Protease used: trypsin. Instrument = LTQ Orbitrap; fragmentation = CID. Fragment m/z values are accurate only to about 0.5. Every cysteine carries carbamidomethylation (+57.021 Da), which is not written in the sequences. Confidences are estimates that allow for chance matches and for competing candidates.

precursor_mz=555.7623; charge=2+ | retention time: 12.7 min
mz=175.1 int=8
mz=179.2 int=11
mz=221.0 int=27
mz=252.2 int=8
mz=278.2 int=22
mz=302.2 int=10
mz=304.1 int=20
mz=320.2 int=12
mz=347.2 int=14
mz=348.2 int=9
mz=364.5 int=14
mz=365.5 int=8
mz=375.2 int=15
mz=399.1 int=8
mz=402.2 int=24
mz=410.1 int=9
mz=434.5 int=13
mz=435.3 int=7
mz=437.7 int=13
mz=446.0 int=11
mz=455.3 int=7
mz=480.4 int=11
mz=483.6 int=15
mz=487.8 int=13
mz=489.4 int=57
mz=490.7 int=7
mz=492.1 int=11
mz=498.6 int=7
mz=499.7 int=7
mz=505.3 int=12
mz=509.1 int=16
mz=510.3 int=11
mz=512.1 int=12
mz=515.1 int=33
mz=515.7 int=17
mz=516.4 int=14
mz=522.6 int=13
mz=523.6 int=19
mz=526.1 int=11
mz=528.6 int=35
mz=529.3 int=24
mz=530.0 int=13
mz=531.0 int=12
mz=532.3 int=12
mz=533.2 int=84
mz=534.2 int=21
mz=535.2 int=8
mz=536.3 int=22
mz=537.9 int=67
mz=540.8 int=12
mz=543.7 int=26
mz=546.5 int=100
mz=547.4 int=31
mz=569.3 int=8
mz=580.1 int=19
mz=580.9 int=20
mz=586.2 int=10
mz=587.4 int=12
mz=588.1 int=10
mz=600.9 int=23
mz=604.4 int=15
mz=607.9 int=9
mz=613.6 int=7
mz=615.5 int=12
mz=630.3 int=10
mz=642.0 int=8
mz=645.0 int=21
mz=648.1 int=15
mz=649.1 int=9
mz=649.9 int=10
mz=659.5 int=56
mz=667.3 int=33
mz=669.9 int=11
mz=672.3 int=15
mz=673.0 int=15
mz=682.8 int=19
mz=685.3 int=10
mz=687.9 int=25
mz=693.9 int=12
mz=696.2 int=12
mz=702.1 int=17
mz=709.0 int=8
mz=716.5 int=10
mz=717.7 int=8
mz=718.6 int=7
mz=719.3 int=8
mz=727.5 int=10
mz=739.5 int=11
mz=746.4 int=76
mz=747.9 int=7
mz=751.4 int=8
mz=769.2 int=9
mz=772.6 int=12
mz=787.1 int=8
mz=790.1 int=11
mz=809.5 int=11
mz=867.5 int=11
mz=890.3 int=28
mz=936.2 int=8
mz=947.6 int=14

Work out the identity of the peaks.
y1	175.1
y2	304.1
y3	375.2
y4	489.4
y6	659.5
y7	746.4
y9	890.3
y10	947.6
b2	221.0
b3	278.2
b6-H2O	533.2
b8-NH3	719.3
precursor-H2O 2+	546.5
b6-H2O isotope	534.2

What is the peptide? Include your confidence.
YGGSSVANAER (99%)

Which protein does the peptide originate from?
Aspartokinase (lysC, A0A136WBQ0, Anaerotignum neopropionicum), residues 7 to 17.

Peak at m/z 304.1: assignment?
The peak at m/z 304.1 belongs to y2, i.e. the last 2 residues (ER), charge 1+.

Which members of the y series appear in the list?
y1, y2, y3, y4, y6, y7, y9 and y10.